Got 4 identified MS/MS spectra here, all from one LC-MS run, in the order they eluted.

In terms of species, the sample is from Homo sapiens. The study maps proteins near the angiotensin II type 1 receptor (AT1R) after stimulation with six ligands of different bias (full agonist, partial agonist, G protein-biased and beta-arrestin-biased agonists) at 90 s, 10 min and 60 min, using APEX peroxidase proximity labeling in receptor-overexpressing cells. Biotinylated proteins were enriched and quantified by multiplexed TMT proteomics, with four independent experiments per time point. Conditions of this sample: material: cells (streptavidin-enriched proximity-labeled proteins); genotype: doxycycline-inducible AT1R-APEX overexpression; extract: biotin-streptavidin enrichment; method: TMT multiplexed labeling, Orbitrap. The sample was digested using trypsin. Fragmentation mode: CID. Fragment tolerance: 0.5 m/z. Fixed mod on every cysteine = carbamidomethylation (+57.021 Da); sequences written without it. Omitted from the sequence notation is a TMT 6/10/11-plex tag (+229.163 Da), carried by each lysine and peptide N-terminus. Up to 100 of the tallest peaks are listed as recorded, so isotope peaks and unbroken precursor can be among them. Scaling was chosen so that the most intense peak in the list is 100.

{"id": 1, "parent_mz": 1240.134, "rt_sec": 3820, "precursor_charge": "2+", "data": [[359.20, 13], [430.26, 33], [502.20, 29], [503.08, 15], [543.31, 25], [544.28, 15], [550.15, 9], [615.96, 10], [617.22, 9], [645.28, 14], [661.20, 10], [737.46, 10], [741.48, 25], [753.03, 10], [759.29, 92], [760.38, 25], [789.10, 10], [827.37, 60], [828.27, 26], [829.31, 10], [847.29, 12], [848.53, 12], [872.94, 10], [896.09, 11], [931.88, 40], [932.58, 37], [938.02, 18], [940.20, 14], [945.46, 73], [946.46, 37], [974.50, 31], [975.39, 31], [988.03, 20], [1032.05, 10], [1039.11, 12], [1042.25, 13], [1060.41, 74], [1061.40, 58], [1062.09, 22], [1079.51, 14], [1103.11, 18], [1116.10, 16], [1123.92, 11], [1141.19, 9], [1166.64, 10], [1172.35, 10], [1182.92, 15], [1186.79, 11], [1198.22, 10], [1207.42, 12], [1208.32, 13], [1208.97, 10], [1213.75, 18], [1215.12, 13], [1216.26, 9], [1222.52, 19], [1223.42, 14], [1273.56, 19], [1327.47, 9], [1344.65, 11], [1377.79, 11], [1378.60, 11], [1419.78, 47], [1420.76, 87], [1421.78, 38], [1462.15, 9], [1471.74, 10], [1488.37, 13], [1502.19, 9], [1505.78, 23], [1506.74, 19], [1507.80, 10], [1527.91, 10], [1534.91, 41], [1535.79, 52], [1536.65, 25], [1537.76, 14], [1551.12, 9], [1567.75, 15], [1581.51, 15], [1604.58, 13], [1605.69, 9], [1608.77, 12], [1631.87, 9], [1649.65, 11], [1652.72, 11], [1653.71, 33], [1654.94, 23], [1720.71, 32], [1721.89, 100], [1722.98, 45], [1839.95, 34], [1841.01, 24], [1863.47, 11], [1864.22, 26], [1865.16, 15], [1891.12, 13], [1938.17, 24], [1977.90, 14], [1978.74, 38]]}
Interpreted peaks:
b1 359.20
b2 430.26
y4 502.20
b3 543.31
y5 617.22
b5-H2O 741.48
b5 759.29
b5 M+1 760.38
y7 827.37
y7 M+1 828.27
b7 945.46
b7 M+1 946.46
y8 974.50
b8 1060.41
b8 M+1 1061.40
b9 1207.42
b11 1377.79
b11 M+1 1378.60
y12 1419.78
b12 1505.78
b12 M+1 1506.74
y13 1534.91
y14 1649.65
b13 1652.72
y15 1720.71
b16 1977.90
Peptide call: EALTDADDFGLQFPLDLDVR - 0.99

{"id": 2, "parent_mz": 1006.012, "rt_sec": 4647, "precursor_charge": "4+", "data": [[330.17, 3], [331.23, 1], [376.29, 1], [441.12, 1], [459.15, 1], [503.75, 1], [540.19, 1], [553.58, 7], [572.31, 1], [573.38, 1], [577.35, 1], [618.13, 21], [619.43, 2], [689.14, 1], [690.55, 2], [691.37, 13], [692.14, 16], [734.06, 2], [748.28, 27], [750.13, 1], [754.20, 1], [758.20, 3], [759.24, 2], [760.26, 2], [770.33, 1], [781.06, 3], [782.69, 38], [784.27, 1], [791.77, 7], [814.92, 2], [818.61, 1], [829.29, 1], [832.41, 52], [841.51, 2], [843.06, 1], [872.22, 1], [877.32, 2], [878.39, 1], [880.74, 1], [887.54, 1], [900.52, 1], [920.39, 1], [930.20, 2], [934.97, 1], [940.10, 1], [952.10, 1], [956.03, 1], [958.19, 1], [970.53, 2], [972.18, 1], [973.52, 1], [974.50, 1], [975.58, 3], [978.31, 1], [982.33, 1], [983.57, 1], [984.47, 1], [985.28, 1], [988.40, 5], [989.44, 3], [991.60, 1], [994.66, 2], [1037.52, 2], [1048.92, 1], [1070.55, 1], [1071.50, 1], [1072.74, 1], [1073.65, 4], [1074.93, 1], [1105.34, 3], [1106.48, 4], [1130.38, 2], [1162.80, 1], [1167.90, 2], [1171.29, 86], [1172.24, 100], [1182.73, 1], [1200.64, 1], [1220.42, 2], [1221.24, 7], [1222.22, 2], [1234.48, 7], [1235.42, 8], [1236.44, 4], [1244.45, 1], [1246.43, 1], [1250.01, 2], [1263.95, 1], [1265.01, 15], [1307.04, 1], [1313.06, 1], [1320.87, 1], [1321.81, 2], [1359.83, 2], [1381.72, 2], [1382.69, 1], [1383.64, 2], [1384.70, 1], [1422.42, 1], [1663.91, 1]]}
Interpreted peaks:
b8(2+) 618.13
b9(2+) 691.37
y10(2+) 692.14
b4 748.28
y19(3+) 781.06
b5 877.32
b5 M+1 878.39
b7 1105.34
y19(2+) 1171.29
y29-H2O(3+) or y29-NH3(3+) 1172.24
y20(2+) 1220.42
b8 1234.48
y10 1383.64
y10 M+1 1384.70
Peptide call: IFEEEEVEFISVPVPEFADSDPANIVHDFNK - 0.90

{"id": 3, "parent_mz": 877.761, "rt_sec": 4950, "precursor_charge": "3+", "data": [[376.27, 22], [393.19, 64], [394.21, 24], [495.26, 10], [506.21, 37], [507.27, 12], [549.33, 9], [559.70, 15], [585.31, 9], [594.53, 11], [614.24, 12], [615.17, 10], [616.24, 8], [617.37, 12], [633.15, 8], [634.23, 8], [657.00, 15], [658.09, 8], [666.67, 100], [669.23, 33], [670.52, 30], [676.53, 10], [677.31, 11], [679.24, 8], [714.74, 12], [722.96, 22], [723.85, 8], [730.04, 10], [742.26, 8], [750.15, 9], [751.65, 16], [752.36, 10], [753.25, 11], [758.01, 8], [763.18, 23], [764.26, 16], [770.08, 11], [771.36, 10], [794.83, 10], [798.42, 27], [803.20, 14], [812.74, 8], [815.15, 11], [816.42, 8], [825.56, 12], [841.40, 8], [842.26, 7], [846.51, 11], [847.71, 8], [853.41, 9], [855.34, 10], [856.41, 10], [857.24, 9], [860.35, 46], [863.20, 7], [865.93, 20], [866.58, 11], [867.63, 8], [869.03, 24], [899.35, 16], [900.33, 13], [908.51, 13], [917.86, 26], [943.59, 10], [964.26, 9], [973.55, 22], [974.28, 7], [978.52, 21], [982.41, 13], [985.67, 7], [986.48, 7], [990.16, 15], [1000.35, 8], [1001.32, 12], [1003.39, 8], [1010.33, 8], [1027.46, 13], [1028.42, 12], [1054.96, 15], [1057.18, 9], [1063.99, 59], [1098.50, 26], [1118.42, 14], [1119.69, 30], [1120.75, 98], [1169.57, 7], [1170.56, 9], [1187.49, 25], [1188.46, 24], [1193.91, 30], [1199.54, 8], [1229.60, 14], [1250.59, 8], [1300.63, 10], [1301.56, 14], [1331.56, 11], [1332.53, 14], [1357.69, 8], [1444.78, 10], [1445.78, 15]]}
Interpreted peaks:
y3 393.19
y3 M+1 394.21
y4 506.21
y4 M+1 507.27
b3 634.23
b9(2+) 666.67
y5 669.23
b10(2+) 722.96
b4 763.18
y6 798.42
y13-H2O(2+) 812.74
y7 899.35
b13-H2O(2+) 908.51
y8 1027.46
b7 1118.42
y9 1187.49
y10 1300.63
b9 1331.56
Peptide call: DECEILENVLCQTEYIFAR - 0.99

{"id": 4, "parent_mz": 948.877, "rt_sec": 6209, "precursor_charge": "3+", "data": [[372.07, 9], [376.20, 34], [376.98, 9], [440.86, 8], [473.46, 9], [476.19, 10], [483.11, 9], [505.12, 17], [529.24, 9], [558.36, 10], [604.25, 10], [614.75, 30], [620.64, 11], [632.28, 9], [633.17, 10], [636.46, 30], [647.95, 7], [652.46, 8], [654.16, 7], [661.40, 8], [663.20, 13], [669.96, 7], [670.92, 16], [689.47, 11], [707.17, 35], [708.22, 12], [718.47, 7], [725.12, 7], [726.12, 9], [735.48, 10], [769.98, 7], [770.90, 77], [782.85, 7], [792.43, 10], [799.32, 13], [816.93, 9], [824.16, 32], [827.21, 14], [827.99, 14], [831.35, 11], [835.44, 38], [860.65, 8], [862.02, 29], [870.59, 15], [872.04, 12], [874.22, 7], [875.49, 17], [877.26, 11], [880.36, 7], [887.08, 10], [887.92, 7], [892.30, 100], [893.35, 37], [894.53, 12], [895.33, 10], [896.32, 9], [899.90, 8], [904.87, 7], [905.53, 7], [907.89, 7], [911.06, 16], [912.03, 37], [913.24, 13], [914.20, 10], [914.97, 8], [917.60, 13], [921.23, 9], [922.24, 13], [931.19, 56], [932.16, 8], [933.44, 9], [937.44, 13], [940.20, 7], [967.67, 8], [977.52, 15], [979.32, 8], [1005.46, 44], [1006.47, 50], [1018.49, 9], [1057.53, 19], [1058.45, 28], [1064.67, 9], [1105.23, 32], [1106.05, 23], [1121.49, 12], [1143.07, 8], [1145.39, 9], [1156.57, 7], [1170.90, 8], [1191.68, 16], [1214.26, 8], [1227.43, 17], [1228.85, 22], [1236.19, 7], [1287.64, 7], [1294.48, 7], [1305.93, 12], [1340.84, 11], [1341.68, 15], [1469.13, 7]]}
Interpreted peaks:
b2 372.07
y1 376.20
y2 505.12
y3 636.46
b12(2+) 670.92
y4 707.17
y4 M+1 708.22
b6 718.47
b14(2+) 770.90
b7 831.35
y5 835.44
b17-H2O(2+) 862.02
y6 892.30
y6 M+1 893.35
y7 1005.46
b9 1057.53
b22(2+) 1105.23
b23(2+) 1170.90
y9 1191.68
y11-H2O 1287.64
b12 1340.84
Peptide call: AAAAGM[Oxidation]LLLGLLQAGGSVLGQAMEK - 0.99